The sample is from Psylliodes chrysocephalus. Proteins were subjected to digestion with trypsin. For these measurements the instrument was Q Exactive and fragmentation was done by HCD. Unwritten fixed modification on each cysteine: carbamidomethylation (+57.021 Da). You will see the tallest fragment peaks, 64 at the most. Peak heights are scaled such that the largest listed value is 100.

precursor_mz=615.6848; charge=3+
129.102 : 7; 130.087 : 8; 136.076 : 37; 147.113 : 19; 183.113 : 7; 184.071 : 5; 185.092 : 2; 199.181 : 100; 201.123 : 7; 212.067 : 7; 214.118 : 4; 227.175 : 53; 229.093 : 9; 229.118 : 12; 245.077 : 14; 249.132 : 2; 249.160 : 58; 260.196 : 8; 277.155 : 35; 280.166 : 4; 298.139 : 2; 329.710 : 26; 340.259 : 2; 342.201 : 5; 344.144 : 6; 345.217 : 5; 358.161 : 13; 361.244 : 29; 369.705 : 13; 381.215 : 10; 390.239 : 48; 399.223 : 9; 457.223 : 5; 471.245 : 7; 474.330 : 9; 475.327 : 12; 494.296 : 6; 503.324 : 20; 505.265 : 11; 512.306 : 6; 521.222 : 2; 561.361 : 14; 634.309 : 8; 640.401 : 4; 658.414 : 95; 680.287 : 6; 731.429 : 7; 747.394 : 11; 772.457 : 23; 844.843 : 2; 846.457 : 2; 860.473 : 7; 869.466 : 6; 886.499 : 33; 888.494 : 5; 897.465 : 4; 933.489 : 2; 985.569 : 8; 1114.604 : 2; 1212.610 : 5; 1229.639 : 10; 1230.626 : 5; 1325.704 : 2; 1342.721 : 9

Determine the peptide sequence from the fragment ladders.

A neutral mass of 1844.033 Da follows from the precursor at m/z 615.6848 with charge 3+.

y ladder from the C-terminus, baseline water + proton = 19.018:
y1 147.113: +128.095 = K
y2 260.196: +113.083 = L/I
y3 361.244: +101.048 = T
y4 474.330: +113.086 = L/I
y5 561.361: +87.031 = S
y6 658.414: +97.053 = P
y7 772.457: +114.043 = N
y8 886.499: +114.042 = N
y9 985.569: +99.070 = V
y10 1114.604: +129.035 = E
y11 1229.639: +115.035 = D
y12 1342.721: +113.082 = L/I
MH+ - last y ion: 502.32 = residues not identified by this step

From a start of one proton (1.007), the b ions read from the N-terminal end:
b2 227.175: +226.168 = a gap consistent with L/I + L/I
b3 390.239: +163.064 = Y
b4 503.324: +113.085 = L/I
b6 731.429: +228.105 = a mass that would fit D + L/I, or E + V, or M + P, or N + N
b7 860.473: +129.044 = E

Putting the steps together: <gap 226.168>YLLDEVNNPSLTLK. This is not a full sequence. Each L may be isoleucine.

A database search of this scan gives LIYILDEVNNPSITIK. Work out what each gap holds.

- LI: calculated 226.168, observed 226.168
The whole peptide comes to 1844.030 Da, against 1844.033 measured.

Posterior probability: 99%
What each peak is:
mz,ion
129.102,y1-H2O
130.087,y1-NH3
136.076,imm. Y
147.113,y1
183.113,int. SI-H2O
185.092,int. PS
199.181,a2
201.123,int. SI
214.118,int. VN
227.175,b2
229.093,int. NN
229.118,int. LD
245.077,int. DE
249.160,int. IY-CO
260.196,y2
277.155,int. IY
329.710,y6++
342.201,int. ILD
344.144,int. DEV
358.161,int. LDE
361.244,y3
390.239,b3
399.223,int. PSIT
471.245,int. ILDE
474.330,y4
475.327,a4
503.324,b4
505.265,int. YILD
512.306,int. PSITI
561.361,y5
640.401,y6-H2O
658.414,y6
731.429,b6
772.457,y7
860.473,b7
869.466,y8-NH3
886.499,y8
985.569,y9
1114.604,y10
1212.610,y11-NH3
1229.639,y11
1325.704,y12-NH3
1342.721,y12